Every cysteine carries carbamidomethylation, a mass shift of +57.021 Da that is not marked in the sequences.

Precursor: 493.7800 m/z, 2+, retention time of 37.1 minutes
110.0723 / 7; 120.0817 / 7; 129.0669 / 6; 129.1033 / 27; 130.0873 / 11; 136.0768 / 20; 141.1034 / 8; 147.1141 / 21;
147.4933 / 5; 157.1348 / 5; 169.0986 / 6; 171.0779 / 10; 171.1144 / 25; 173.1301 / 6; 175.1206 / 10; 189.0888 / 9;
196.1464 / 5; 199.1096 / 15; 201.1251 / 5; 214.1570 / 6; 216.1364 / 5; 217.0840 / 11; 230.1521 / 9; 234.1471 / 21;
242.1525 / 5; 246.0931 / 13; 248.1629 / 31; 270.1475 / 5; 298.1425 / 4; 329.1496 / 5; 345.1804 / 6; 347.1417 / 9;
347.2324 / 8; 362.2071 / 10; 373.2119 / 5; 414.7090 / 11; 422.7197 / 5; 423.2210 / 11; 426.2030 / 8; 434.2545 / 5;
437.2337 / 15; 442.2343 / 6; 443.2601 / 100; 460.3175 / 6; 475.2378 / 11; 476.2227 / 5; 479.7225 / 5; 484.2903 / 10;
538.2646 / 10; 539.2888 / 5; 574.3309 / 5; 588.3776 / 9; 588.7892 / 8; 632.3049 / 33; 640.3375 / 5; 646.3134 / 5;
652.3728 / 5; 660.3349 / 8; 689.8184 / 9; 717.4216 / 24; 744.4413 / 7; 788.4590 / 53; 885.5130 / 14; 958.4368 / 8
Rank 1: TPAEQLLSK
Match probability: 0.99
Chemical formula: C43H75N11O15
Theoretical neutral mass: 985.5444 Da
Precursor error: +1.0 ppm
Explained intensity: 54%
Bonds covered: 8 of 8
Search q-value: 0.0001
Peak assignments:
129.1033 → y1-H2O
130.0873 → y1-NH3
141.1034 → int(PA-CO)
147.1141 → y1
169.0986 → int(PA)
171.1144 → a2
173.1301 → int(LS-CO)
199.1096 → b2
201.1251 → int(LS)
216.1364 → y2-H2O
234.1471 → y2
242.1525 → a3
270.1475 → b3
298.1425 → int(PAE)
329.1496 → int(AEQ)
347.2324 → y3
426.2030 → int(PAEQ)
434.2545 → y8-H2O++
442.2343 → int(AEQL)
443.2601 → y8++
460.3175 → y4
539.2888 → int(PAEQL)
588.3776 → y5
640.3375 → b6
652.3728 → int(PAEQLL)
717.4216 → y6
788.4590 → y7
885.5130 → y8

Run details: Sample organism: Homo sapiens. The proteins were cleaved with trypsin. The spectra were recorded on Orbitrap Fusion Lumos.